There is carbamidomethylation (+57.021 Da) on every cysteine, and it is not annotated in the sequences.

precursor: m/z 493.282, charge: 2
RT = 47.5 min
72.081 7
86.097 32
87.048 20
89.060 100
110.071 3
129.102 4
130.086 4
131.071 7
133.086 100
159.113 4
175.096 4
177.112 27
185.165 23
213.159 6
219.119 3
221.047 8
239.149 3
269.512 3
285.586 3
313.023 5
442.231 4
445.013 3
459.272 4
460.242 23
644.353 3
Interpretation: IVEALPSEK - probable
Modifications: none
Chemical formula: C44H76N10O15
Calculated monoisotopic mass: 984.5492 Da
Explained intensity: 26%
Cleavages seen: 3 of 8
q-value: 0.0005
Observed mass: 984.549 Da
Assigned peaks:
- 86.10: imm(L/I)
- 460.24: y(4)
- 185.17: a(2)
- 72.08: imm(V)
- 213.16: b(2)
- 129.10: y(1)-H2O
- 130.09: y(1)-NH3
- 442.23: y(4)-H2O
- 644.35: y(6)

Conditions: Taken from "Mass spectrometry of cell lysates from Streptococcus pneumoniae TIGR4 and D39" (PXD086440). Species in the dataset: Streptococcus pneumoniae TIGR4 and Streptococcus pneumoniae D39. For digestion, trypsin was used. For these measurements the instrument was Q Exactive HF.